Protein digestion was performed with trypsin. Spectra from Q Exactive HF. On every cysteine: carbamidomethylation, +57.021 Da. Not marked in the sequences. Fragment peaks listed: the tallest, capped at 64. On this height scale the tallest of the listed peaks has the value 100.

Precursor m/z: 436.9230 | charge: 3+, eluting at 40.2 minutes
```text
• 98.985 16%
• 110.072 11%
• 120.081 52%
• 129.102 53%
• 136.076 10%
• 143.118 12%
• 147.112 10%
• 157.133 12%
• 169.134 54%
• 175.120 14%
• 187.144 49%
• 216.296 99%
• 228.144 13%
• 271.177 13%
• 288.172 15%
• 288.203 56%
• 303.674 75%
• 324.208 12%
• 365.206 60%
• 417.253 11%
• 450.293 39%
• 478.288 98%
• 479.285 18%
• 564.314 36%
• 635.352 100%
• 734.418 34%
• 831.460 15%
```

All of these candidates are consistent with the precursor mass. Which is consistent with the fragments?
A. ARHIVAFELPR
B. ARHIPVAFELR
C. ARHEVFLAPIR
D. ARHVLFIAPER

ARHIPVAFELR, listed as B. Totals of matched b and y ions: 5 for A, 11 for B, 4 for C and 3 for D.

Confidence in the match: firm
Interpreted peaks: immonium H 110.072 | immonium F 120.081 | y1 175.120 | b2 228.144 | y2-NH3 271.177 | b5 2+ 288.172 | y2 288.203 | b3 365.206 | y3 417.253 | a4 450.293 | b4 478.288 | y4 564.314 | y5 635.352 | y6 734.418 | y7 831.460